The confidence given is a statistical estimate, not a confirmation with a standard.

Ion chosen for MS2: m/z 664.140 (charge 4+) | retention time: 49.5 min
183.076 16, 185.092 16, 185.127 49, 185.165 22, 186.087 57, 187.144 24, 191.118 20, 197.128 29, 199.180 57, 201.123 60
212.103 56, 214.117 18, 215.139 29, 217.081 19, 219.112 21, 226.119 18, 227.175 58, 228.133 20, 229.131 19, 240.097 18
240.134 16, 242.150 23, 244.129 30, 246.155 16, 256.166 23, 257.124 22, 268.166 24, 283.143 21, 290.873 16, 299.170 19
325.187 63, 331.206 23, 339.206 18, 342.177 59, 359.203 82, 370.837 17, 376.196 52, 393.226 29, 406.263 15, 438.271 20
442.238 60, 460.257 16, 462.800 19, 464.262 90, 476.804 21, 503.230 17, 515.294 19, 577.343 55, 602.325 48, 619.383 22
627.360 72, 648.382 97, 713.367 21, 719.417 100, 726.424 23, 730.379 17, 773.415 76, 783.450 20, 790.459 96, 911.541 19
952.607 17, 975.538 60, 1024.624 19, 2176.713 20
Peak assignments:
int AAA	214.117
int TAA-H2O	226.119
int GIG	228.133
y2-NH3	229.131
int TAA	244.129
y2	246.155
int AAL	256.166
int AQG	257.124
int QGI	299.170
int AAAQ	342.177
y3-NH3	376.196
y3	393.226
b4	442.238
y4	464.262
b9²⁺	476.804
y5	577.343
b12²⁺	619.383
b6	627.360
y6	648.382
y7	719.417
b7	726.424
y8	790.459
b9	952.607
y10	975.538
Top candidate: GRLDGKVIILTAAAQGIGQAAALAFAR via the M+1 peak (85%) / other (15%)
Modifications: none
Cleavages seen: 13 of 26
Source protein: Dehydrogenase/reductase SDR family member 6 (BDH2, Q9BUT1)
Residues: 2-28
Measured neutral mass: 2652.531 Da (M+1 peak)

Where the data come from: The sample analysed here came from Homo sapiens. Conditions of this sample: material: urinary exosomes. The digesting enzyme was trypsin. Which fragmentation method? HCD.